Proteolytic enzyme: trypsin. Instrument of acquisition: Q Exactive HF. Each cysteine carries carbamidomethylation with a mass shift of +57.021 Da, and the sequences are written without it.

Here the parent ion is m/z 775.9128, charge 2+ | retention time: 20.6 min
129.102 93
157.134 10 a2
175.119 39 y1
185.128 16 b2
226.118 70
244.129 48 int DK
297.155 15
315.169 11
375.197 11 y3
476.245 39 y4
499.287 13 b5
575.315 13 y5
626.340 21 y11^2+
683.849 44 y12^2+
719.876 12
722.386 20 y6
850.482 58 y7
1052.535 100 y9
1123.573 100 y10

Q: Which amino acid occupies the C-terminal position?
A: R, arginine.

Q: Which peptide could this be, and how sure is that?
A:
1. LADKASDKFVTAER (prob. 0.99)